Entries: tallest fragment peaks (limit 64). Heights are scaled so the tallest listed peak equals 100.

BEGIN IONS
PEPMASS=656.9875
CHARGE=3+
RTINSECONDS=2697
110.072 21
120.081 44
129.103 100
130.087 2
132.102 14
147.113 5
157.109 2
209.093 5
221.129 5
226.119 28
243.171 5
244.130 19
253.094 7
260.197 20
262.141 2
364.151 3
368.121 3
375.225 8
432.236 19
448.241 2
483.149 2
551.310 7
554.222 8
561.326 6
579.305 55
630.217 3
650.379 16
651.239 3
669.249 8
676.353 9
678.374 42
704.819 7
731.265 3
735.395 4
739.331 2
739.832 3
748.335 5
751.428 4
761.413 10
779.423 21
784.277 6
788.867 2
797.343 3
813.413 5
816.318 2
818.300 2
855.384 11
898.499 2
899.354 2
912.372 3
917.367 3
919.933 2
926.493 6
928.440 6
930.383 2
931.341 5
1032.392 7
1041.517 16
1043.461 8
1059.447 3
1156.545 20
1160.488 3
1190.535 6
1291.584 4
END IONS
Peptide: RGFAFVTFDDHDSVDKI, probability 99%
PTMs: none
Precursor error: +1.5 ppm
Explained intensity: 67%
Backbone bonds with an ion: 13 of 16
Stretches of unproven order: R1-A4
Labelled peaks: 110.072 (H immonium), 120.081 (F immonium), 132.102 (y1), 243.171 (y2-NH3), 244.130 (int. DK), 253.094 (int. DH), 260.197 (y2), 364.151 (int. TFD), 368.121 (int. DDH), 375.225 (y3), 432.236 (b4), 483.149 (int. DDHD), 551.310 (a5), 561.326 (y5), 579.305 (b5), 650.379 (a6), 676.353 (y6), 678.374 (b6), 704.819 (b12++), 739.331 (b13-H2O++), 739.832 (b13-H2O++ isotope), 748.335 (b13++), 751.428 (a7), 761.413 (b7-H2O), 779.423 (b7), 788.867 (b14-H2O++), 813.413 (y7), 855.384 (b15++), 898.499 (a8), 926.493 (b8), 928.440 (y8), 1041.517 (b9), 1043.461 (y9), 1156.545 (b10), 1190.535 (y10), 1291.584 (y11)

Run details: This sample is of Homo sapiens origin. The sample: clinical group: histologically normal; time: adult; material: monocytes; extract: basic reversed-phase peptide fractionation; method: basic reversed-phase fractionation, LTQ Orbitrap Velos; fraction: 23. Fragmentation: HCD.